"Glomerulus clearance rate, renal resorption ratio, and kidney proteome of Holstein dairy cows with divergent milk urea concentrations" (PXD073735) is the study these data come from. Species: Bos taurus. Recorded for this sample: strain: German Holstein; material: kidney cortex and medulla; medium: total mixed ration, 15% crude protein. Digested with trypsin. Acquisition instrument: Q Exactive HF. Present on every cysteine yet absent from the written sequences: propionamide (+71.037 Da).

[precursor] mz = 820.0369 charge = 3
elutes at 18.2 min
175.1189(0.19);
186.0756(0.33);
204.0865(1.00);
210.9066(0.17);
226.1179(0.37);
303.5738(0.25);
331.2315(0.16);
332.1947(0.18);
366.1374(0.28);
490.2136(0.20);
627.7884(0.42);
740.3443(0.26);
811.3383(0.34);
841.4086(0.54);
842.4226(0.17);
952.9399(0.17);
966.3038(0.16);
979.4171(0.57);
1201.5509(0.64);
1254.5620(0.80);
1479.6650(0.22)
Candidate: GSGHSQEQPAPQPSGGDPNTPQER, probability 90%
Modifications: none | Formula: C99H152N34O40 | Share of listed intensity explained: 55% | Backbone bonds with an ion: 6 of 23 | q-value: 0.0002 | Organism: Bos taurus | Precursor neutral mass: 2457.089 Da
Annotation:
y1+	175.1189
y7+	841.4086
y12+	1254.5620
y12++	627.7884
y14+	1479.6650
y14++	740.3443
y18++	952.9399
b8+	811.3383
b10+	979.4171
b10++	490.2136
int. QP	226.1179